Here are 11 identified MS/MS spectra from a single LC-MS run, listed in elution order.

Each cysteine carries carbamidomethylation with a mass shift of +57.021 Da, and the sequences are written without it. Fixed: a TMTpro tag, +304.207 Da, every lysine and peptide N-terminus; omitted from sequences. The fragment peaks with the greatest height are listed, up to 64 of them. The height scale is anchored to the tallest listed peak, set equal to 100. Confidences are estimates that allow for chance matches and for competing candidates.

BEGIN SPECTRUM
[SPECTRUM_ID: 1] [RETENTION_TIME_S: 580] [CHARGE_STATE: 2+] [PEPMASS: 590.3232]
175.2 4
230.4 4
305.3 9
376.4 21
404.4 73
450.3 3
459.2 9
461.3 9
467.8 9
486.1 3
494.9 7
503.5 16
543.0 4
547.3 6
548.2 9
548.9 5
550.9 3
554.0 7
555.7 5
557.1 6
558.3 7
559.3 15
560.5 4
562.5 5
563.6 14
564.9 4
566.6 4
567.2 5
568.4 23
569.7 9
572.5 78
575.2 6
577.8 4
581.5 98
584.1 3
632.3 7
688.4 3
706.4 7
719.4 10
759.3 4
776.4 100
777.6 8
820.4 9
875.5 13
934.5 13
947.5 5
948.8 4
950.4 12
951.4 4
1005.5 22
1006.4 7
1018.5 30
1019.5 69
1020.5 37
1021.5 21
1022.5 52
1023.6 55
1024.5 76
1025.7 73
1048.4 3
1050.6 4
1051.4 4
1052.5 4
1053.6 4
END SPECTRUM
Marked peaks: 175.2 -> y1, 575.2 -> y5, 632.3 -> y6, 719.4 -> y7, 776.4 -> y8, 404.4 -> b1, 461.3 -> b2, 706.4 -> b5, 820.4 -> b6, 934.5 -> b7, 1005.5 -> b8, 558.3 -> y5-NH3, 759.3 -> y8-NH3, 688.4 -> b5-H2O, 376.4 -> a1, 581.5 -> precursor-H2O²⁺, 777.6 -> y8 iso1, 1006.4 -> b8 iso1
First choice: VGSGTNNAR, firm
Calculated monoisotopic mass: 1178.6328 Da; Explained intensity: 35%; Peptide ends: one end was not made by the enzyme

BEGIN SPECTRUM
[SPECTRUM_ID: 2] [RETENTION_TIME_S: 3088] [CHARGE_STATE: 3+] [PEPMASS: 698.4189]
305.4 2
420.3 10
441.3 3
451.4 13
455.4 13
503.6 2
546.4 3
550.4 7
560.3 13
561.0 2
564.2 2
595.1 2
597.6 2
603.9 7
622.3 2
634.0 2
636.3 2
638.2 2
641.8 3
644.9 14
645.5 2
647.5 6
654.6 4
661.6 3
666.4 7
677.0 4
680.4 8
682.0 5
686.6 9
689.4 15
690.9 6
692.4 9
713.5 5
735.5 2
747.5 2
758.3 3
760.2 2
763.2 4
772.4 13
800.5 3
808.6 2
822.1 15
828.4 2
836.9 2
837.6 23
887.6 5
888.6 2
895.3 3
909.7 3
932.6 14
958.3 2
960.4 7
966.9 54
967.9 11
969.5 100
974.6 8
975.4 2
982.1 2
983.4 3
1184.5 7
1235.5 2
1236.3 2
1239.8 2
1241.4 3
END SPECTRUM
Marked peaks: 451.4 -> y1, 550.4 -> y2, 713.5 -> y3, 800.5 -> y4, 887.6 -> y5, 974.6 -> y6, 837.6 -> y10²⁺, 420.3 -> b1, 909.7 -> b3, 455.4 -> b3²⁺, 560.3 -> b5²⁺, 603.9 -> b6²⁺, 647.5 -> b7²⁺, 690.9 -> b8²⁺, 772.4 -> b9²⁺, 822.1 -> b10²⁺, 682.0 -> b8-H2O²⁺, 692.4 -> precursor-H2O³⁺, 888.6 -> y5 iso1, 975.4 -> y6 iso1
First choice: N[Deamidated]GKPISSSYVK, firm
Calculated monoisotopic mass: 2092.2350 Da; Explained intensity: 34%

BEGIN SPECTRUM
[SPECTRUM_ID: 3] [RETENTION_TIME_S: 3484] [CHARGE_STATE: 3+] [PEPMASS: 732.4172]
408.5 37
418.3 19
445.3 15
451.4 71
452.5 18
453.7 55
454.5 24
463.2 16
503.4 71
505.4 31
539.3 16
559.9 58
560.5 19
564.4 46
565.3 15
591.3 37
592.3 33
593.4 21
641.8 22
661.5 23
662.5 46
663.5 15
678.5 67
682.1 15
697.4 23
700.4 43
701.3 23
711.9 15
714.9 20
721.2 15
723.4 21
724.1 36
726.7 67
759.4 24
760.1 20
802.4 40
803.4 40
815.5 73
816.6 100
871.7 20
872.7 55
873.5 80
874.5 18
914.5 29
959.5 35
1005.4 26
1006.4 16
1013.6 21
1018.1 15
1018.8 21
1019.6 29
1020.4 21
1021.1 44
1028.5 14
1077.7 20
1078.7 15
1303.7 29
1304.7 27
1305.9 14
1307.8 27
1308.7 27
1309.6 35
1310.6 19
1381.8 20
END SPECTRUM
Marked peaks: 451.4 -> y1, 564.4 -> y2, 678.5 -> y3, 815.5 -> y4, 408.5 -> y4²⁺, 914.5 -> y5, 1077.7 -> y6, 539.3 -> y6²⁺, 463.2 -> b2, 721.2 -> b5, 453.7 -> b7²⁺, 1005.4 -> b8, 503.4 -> b8²⁺, 559.9 -> b9²⁺, 641.8 -> b10²⁺, 759.4 -> b12²⁺, 816.6 -> b13²⁺, 682.1 -> b11-H2O²⁺, 726.7 -> precursor-H2O³⁺, 452.5 -> y1 iso1, 565.3 -> y2 iso1, 1006.4 -> b8 iso1, 1078.7 -> y6 iso1
First choice: ASGSNNAVIYVHNLK, firm
Calculated monoisotopic mass: 2194.2355 Da; Explained intensity: 44%; Peptide ends: one end was not made by the enzyme

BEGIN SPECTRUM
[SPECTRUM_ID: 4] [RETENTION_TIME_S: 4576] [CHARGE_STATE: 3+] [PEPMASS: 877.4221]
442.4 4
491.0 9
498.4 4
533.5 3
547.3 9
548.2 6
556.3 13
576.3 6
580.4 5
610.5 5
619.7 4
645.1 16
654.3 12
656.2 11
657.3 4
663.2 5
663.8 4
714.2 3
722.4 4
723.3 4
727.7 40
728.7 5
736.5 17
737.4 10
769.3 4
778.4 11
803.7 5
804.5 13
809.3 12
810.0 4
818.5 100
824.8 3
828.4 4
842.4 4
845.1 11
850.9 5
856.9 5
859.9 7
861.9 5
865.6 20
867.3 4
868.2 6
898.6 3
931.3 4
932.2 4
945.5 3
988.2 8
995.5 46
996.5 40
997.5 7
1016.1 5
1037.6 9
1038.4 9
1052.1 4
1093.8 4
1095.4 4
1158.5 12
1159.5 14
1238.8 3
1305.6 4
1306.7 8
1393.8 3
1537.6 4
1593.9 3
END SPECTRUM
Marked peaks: 656.2 -> y6, 995.5 -> y9, 498.4 -> y9²⁺, 1158.5 -> y10, 1305.6 -> y11, 1037.6 -> y19²⁺, 442.4 -> b1, 556.3 -> b2, 865.6 -> b5, 491.0 -> b6²⁺, 547.3 -> b7²⁺, 736.5 -> b11²⁺, 1016.1 -> b16²⁺, 1306.7 -> b10-H2O, 722.4 -> a4, 727.7 -> b11-H2O²⁺ or b11-NH3²⁺, 809.3 -> b12-H2O²⁺ or b12-NH3²⁺, 657.3 -> y6 iso1
First choice: HNPPDDIGSSFYPELGSYSSR at M+1, good; alternatively HN[Deamidated]PPDDIGSSFYPELGSYSSR, speculative
A deamidated peptide is hard to tell from a heavier isotope of the unmodified one.
Calculated monoisotopic mass: 2628.2417 Da; Explained intensity: 37%

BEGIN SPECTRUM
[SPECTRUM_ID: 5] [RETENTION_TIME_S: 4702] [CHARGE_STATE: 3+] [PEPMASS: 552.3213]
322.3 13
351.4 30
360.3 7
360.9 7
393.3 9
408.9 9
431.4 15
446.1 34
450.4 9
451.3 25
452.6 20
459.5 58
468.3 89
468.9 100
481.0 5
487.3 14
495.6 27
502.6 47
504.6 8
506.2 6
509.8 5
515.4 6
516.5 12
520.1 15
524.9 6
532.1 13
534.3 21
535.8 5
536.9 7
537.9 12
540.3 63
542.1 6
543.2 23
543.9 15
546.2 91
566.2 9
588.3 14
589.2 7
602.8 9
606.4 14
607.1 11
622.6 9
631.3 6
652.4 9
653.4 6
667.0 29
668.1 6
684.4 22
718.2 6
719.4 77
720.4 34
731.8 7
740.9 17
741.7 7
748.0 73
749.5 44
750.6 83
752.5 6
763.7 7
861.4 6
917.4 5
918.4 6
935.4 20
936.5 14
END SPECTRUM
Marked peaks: 322.3 -> y2, 393.3 -> y3, 506.2 -> y4, 935.4 -> y9, 468.3 -> y9²⁺, 606.4 -> b3, 719.4 -> b4, 452.6 -> b6²⁺, 481.0 -> b7²⁺, 631.3 -> b10²⁺, 667.0 -> b11²⁺, 740.9 -> b12²⁺, 487.3 -> b2-H2O, 588.3 -> b3-H2O, 622.6 -> b10-H2O²⁺, 546.2 -> precursor-H2O³⁺, 589.2 -> b3-H2O iso1, 720.4 -> b4 iso1, 936.5 -> y9 iso1
First choice: TVTIPSGSTLAFR at M+1, firm
Calculated monoisotopic mass: 1652.9422 Da; Explained intensity: 35%

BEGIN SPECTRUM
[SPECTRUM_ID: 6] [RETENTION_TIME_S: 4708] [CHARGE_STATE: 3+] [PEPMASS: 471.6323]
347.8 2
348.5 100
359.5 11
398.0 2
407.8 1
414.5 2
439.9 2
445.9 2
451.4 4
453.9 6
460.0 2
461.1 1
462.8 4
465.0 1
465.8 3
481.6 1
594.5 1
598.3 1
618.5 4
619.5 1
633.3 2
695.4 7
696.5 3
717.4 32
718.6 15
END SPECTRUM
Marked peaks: 451.4 -> y1, 695.4 -> y3, 348.5 -> y3²⁺, 398.0 -> y4²⁺, 618.5 -> b3, 717.4 -> b4, 359.5 -> b4²⁺, 619.5 -> b3 iso1, 696.5 -> y3 iso1, 718.6 -> b4 iso1
First choice: EALVPFK at M+1, firm
Calculated monoisotopic mass: 1410.8732 Da; Explained intensity: 85%

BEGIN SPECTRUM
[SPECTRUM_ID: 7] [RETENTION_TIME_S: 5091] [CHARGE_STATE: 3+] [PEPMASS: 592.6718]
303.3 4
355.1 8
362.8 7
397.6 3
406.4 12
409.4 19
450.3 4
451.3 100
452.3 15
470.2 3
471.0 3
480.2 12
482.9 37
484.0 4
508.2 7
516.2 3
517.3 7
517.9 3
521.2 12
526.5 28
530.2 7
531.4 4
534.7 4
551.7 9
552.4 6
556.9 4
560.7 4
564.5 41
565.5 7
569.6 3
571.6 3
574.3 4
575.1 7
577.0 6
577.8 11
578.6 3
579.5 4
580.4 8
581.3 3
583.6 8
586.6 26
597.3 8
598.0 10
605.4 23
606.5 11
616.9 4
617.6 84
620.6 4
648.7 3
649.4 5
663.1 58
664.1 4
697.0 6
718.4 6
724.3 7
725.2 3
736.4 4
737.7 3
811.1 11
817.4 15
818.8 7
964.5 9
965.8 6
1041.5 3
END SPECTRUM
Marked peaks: 451.3 -> y1, 564.5 -> y2, 724.3 -> y3, 406.4 -> y4²⁺, 480.2 -> y5²⁺, 718.4 -> b4, 817.4 -> b5, 409.4 -> b5²⁺, 964.5 -> b6, 482.9 -> b6²⁺, 526.5 -> b7²⁺, 663.1 -> b9²⁺, 597.3 -> b8-H2O²⁺, 586.6 -> precursor-H2O³⁺, 452.3 -> y1 iso1, 565.5 -> y2 iso1, 725.2 -> y3 iso1
First choice: AVNEVFSCIK at M+1, firm
Calculated monoisotopic mass: 1773.9944 Da; Explained intensity: 53%

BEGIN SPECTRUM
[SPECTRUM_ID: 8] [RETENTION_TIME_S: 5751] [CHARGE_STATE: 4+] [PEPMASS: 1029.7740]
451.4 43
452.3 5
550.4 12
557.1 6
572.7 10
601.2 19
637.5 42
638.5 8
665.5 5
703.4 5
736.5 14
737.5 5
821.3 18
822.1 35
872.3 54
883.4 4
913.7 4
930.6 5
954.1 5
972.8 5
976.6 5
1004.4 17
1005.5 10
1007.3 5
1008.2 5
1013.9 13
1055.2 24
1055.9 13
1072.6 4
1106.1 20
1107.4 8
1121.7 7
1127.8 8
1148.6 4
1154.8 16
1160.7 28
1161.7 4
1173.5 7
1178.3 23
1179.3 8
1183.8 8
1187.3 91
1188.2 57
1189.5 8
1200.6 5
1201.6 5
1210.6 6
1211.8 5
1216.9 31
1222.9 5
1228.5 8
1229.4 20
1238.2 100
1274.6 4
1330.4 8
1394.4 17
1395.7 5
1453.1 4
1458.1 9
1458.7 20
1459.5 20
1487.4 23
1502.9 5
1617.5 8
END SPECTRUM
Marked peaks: 451.4 -> y1, 550.4 -> y2, 637.5 -> y3, 736.5 -> y4, 572.7 -> y7²⁺, 1200.6 -> y8, 601.2 -> y8²⁺, 665.5 -> y9²⁺, 872.3 -> y13²⁺, 1004.4 -> y15²⁺, 703.4 -> b4, 1055.2 -> b18²⁺, 1187.3 -> b20²⁺, 1458.1 -> b25²⁺, 1178.3 -> b20-H2O²⁺, 452.3 -> y1 iso1, 638.5 -> y3 iso1, 737.5 -> y4 iso1
First choice: GLVEPVNVVDN[Deamidated]GDGTHTVTYTPSQEGPYM[Oxidation]VSVK at M+1, good
Calculated monoisotopic mass: 4114.0702 Da; Explained intensity: 39%

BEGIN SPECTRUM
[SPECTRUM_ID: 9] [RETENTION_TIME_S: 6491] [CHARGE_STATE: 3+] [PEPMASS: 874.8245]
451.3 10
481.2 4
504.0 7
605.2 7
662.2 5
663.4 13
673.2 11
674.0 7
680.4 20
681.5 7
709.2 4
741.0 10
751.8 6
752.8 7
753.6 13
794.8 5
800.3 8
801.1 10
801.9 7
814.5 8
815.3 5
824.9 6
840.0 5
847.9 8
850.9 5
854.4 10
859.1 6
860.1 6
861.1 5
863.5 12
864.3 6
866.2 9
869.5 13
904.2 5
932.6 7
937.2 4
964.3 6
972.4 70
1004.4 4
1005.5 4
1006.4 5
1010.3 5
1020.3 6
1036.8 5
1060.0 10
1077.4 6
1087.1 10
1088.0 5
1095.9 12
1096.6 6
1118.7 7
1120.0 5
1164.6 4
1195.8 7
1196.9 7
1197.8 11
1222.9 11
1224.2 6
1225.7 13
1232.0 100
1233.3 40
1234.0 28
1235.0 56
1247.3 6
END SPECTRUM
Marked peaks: 451.3 -> y1, 680.4 -> y3, 1164.6 -> y7, 1060.0 -> y16²⁺, 1095.9 -> y17²⁺, 605.2 -> b3, 932.6 -> b6, 1118.7 -> b8, 972.4 -> b15²⁺, 663.4 -> y3-NH3, 681.5 -> y3 iso1
First choice: QATTIIADNIIFLSDQTK and a sodium ion in place of a proton (+21.982 Da), position not fixed by the fragments, good

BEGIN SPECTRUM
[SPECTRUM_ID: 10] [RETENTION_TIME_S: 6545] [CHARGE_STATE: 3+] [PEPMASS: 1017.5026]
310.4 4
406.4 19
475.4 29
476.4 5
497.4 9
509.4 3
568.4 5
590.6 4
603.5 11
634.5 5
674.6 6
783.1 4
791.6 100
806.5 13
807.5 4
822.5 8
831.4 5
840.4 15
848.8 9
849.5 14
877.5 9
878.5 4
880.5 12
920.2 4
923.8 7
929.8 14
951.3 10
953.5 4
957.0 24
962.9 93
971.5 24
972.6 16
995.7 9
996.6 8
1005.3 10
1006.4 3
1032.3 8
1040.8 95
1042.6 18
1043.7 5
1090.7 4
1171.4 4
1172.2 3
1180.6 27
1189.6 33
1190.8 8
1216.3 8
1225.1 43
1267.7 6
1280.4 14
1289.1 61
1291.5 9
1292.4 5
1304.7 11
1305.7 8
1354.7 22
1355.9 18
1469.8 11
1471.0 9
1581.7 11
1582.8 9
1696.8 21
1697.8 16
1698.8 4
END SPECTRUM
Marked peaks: 475.4 -> y4, 603.5 -> y5, 674.6 -> y6, 971.5 -> y9, 1042.6 -> y10, 1469.8 -> y14, 406.4 -> b1, 822.5 -> b5, 951.3 -> b6, 1180.6 -> b8, 1267.7 -> b9, 1581.7 -> b12, 791.6 -> b12²⁺, 848.8 -> b13²⁺, 1005.3 -> b16²⁺, 1040.8 -> b17²⁺, 1225.1 -> b21²⁺, 953.5 -> y9-H2O, 1354.7 -> y13 or b10, 1696.8 -> b13 or y16, 476.4 -> y4 iso1, 972.6 -> y9 iso1, 1043.7 -> y10 iso1, 1471.0 -> y14 iso1
First choice: TPSTMENDSSNLDPSQAPSLAQPLVF, firm
Calculated monoisotopic mass: 3049.4875 Da; Explained intensity: 51%; Peptide ends: one end was not made by the enzyme

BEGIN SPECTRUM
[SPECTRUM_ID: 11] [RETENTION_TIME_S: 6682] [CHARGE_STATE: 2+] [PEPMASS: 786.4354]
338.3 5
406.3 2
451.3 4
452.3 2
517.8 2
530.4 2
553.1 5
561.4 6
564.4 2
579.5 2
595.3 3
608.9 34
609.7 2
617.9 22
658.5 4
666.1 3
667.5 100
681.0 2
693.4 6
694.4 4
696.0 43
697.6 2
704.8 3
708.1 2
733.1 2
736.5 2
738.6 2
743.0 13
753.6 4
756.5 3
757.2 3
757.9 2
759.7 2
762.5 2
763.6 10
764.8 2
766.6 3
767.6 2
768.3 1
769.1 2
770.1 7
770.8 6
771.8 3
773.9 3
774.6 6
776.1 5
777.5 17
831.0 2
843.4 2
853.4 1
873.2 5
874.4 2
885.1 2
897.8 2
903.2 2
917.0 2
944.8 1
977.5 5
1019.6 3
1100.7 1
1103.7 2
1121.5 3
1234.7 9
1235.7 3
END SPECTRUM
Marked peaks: 338.3 -> y3, 451.3 -> y4, 595.3 -> y6, 1019.6 -> y10, 763.6 -> b4, 977.5 -> b6, 1121.5 -> b8, 1234.7 -> b9, 777.5 -> precursor-H2O²⁺, 452.3 -> y4 iso1, 764.8 -> b4 iso1, 1235.7 -> b9 iso1
First choice: TFPLDVGSIVGY, good
Calculated monoisotopic mass: 1570.8568 Da; Explained intensity: 16%; Peptide ends: one end was not made by the enzyme

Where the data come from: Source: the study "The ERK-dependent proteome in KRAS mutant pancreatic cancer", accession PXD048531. Sample: Homo sapiens. The study maps ERK-dependent protein and phosphosite changes in KRAS mutant pancreatic cancer cell lines treated with the selective ERK1/2 inhibitor SCH772984 or DMSO for 1 and 24 h. Each cell line forms one TMTpro 16-plex set (quadruplicates per condition and time), fractionated by high-pH reversed phase and analysed for global proteome and Fe-NTA/TiO2-enriched phosphoproteome. Conditions of this sample: material: cultured cells; health: pancreatic ductal adenocarcinoma (KRAS mutant); extract: total peptides (global proteome); multiplexed conditions: SCH772984 1 uM vs vehicle (DMSO), 1 h and 24 h; fraction: 15. The sample was digested using trypsin. Instrument: Orbitrap Fusion Lumos; fragmentation: CID. Fragments were measured at unit resolution, so match them within 0.5 m/z.